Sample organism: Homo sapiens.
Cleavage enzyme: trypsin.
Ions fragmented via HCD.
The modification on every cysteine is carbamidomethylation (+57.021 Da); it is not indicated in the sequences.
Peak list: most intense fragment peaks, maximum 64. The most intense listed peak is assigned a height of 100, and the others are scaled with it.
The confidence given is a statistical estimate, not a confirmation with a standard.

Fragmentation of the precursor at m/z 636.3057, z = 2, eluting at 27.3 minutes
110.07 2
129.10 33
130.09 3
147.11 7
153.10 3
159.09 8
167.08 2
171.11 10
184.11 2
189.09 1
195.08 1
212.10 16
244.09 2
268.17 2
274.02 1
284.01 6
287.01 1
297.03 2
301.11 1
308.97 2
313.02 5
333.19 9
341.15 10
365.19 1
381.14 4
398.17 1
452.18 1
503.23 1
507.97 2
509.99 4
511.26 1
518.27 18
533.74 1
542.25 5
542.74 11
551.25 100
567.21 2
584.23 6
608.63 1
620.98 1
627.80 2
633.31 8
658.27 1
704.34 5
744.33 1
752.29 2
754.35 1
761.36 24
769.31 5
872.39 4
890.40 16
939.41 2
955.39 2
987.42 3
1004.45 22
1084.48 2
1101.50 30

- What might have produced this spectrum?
  (ac)-KPNEGADGQWK, 0.99

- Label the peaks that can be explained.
  129.10 (y1-H2O) | 130.09 (y1-NH3) | 147.11 (y1) | 159.09 (immonium W) | 171.11 (b1) | 184.11 (internal PN-CO) | 212.10 (internal PN) | 244.09 (internal NE) | 268.17 (b2) | 301.11 (internal NEG) | 333.19 (y2) | 341.15 (internal PNE) | 365.19 (b3-NH3) | 398.17 (internal PNEG) | 511.26 (b4) | 518.27 (y4) | 542.25 (y10-H2O++) | 542.74 (y10-NH3++) | 551.25 (y10++) | 633.31 (y5) | 704.34 (y6) | 744.33 (y7-NH3) | 754.35 (b7) | 761.36 (y7) | 872.39 (y8-H2O) | 890.40 (y8) | 939.41 (b9) | 987.42 (y9-NH3) | 1004.45 (y9) | 1084.48 (y10-NH3) | 1101.50 (y10)

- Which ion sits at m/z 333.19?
  What appears at m/z 333.19 is y2, namely the last 2 residues (WK), charge 1+.

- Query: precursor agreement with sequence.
  Taking 636.3044 as the calculated m/z, the error equals +2.1 ppm.

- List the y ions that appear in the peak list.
  y1, y2, y4, y5, y6, y7, y8, y9 and y10.